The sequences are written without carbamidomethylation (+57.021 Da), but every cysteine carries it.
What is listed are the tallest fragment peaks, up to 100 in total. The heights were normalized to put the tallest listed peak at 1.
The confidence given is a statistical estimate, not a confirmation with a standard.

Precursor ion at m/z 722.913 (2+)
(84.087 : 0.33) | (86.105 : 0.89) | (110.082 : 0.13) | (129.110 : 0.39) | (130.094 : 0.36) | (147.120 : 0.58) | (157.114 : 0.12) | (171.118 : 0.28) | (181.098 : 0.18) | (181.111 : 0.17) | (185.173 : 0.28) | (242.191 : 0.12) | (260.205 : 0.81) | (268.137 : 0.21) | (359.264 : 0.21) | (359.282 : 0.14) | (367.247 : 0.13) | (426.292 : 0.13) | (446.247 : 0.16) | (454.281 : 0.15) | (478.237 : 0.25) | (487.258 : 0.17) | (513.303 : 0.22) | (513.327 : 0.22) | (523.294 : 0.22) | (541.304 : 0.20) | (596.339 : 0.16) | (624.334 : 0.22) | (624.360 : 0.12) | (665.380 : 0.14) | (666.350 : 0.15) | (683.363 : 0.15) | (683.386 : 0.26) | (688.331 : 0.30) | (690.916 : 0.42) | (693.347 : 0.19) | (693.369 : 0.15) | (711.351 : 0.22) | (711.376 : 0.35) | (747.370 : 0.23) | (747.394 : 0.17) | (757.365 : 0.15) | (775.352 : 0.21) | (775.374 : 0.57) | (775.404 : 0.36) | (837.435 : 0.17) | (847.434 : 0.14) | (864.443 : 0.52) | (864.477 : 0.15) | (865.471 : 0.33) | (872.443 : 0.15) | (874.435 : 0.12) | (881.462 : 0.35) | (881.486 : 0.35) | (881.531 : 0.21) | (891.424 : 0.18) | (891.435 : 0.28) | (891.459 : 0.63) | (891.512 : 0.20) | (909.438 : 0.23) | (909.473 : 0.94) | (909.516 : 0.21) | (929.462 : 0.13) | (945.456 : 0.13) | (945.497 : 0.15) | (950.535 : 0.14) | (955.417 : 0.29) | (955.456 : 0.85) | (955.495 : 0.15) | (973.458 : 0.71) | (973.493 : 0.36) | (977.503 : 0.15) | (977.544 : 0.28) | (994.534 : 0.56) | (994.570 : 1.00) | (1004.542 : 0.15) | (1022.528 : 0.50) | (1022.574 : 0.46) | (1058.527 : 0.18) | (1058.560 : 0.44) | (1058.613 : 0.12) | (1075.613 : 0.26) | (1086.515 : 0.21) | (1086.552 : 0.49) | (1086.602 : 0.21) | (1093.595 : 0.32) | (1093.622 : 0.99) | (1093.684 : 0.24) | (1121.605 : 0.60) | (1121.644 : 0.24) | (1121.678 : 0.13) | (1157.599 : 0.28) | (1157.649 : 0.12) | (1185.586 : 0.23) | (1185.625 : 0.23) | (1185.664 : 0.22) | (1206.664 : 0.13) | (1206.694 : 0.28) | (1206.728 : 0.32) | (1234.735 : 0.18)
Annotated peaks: 359.264 (y(3)) | 596.339 (y(11)++) | 367.247 (b(3)) | 454.281 (b(4)) | 541.304 (b(5)) | 775.374 (b(7)) | 872.443 (b(8)) | 973.493 (b(9)) | 1086.552 (b(10)) | 1185.625 (b(11)) | 523.294 (b(5)-H2O) | 711.376 (b(7)-CH4SO) | 757.365 (b(7)-H2O) | 909.473 (b(9)-CH4SO) | 955.456 (b(9)-H2O) | 478.237 (b(9)-H2O++) | 1058.560 (a(10)) | 690.916 (precursor-CH4SO++)
Peptide: RPLSSM(ox)SPTIVLK
Certainty: 0.90
Lower-ranked matches: -
Mods: oxidation on M6 | Monoisotopic mass: 1443.8119 Da | Share of listed intensity explained: 22% | Cleavages seen: 9 of 12 | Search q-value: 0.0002

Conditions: The sample: organism: Helicobacter pylori. Proteins were cut into peptides with trypsin.